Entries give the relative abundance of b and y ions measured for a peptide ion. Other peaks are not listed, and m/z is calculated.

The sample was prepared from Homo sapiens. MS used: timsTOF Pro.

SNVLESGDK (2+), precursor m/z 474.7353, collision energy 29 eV
301.151 / 98.2 (b3)
535.236 / 100.0 (y5)
630.309 / 93.8 (b6)
648.320 / 80.5 (y6)
687.331 / 86.7 (b7)
802.358 / 46.0 (b8)

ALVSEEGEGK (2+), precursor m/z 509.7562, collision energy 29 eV
333.177 / 49.3 (y3)
371.229 / 55.7 (b4)
390.198 / 55.7 (y4)
500.271 / 59.3 (b5)
648.284 / 100.0 (y6)
735.316 / 54.3 (y7)
815.378 / 6.4 (b8)
834.384 / 58.6 (y8)
947.468 / 52.9 (y9)

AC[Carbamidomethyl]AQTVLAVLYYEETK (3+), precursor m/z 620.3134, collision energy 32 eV
232.075 / 100.0 (b2)
303.112 / 57.7 (b3)
506.246 / 87.0 (y4)
532.218 / 83.7 (b5)
669.309 / 65.0 (y5)
815.408 / 31.7 (b8)
832.372 / 63.4 (y6)
945.456 / 54.5 (y7)
1044.525 / 47.1 (y8)